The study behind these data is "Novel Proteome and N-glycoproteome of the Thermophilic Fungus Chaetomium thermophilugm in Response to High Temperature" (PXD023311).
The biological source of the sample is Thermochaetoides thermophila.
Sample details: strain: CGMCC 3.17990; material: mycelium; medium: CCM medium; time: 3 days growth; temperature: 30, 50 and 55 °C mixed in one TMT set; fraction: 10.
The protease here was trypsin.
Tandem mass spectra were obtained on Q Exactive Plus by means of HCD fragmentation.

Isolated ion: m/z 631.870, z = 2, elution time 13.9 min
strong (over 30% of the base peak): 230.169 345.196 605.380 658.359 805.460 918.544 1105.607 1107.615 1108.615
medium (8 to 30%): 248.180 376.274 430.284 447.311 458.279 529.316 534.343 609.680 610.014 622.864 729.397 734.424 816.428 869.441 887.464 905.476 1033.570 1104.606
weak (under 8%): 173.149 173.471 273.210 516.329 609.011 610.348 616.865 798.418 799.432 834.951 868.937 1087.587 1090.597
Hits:
- (tmt)-DLAEASAK(tmt) | very high, 99%
Theoretical neutral mass: 1261.7284 Da | Bonds covered: 7 of 7 | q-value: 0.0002 | Species: Chaetomium thermophilum | Order not fixed by the main ion series: none
Labelled peaks: 376.274 y1, 447.311 y2, 534.343 y3, 605.380 y4, 734.424 y5, 805.460 y6, 918.544 y7, 345.196 b1, 458.279 b2, 529.316 b3, 658.359 b4, 729.397 b5, 816.428 b6, 887.464 b7, 516.329 y3-H2O, 798.418 b6-H2O, 430.284 a2, 622.864 p-H2O++, 230.169 tag ion